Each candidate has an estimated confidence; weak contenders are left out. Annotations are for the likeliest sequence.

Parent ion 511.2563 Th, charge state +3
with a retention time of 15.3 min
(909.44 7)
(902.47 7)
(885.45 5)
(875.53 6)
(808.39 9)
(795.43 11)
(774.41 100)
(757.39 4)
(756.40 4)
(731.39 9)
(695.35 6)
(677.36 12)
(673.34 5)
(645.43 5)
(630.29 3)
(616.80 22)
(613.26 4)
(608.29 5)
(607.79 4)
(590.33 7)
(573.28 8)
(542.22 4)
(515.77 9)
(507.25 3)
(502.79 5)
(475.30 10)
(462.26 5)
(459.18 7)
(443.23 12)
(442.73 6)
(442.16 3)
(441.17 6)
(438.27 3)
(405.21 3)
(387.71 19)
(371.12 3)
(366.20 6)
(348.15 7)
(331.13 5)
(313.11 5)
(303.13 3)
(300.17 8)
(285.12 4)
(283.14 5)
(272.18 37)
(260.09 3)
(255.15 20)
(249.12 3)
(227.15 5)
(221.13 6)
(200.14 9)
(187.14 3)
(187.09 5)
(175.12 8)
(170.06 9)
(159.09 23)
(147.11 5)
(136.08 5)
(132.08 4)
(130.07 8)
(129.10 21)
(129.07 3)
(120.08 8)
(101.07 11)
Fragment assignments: 175.12: y1, 475.30: y4, 590.33: y5, 677.36: y6, 774.41: y7, 387.71: y7²⁺, 902.47: y8, 515.77: y10²⁺, 573.28: y11²⁺, 616.80: y12²⁺, 673.34: y13²⁺, 300.17: b2, 630.29: b6, 756.40: y7-H2O, 885.45: y8-NH3, 442.73: y8-H2O²⁺, 443.23: y8-NH3²⁺, 507.25: y10-NH3²⁺, 607.79: y12-H2O²⁺, 608.29: y12-NH3²⁺, 542.22: b5-NH3, 613.26: b6-NH3, 272.18: a2, 129.07: int GA, 260.09: int SN[Deamidated]G, 331.13: int SN[Deamidated]GA, 101.07: Q immonium, 159.09: W immonium
Assignment: WLSN[Deamidated]GAQPSDTAKR
Posterior probability: 98%
PTMs: deamidation on N4 | Elemental formula: C65H102N20O23 | Calculated monoisotopic mass: 1530.7427 Da | Protein: Small ribosomal subunit protein bS16 (rpsP, F0RAW8) | Measured neutral mass: 1530.747 Da | Residues the ladder does not order: G5-A6, T11-K13

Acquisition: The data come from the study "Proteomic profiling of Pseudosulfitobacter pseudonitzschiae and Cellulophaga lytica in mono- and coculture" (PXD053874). Species in the dataset: Cellulophaga lytica and Pseudosulfitobacter pseudonitzschiae. Sample details: material: cells from agar colonies; medium: RMAR agar (1.2% agar). Proteins were proteolysed with trypsin. Mass spectrometer: Orbitrap Exploris 480. Fragmentation method: HCD.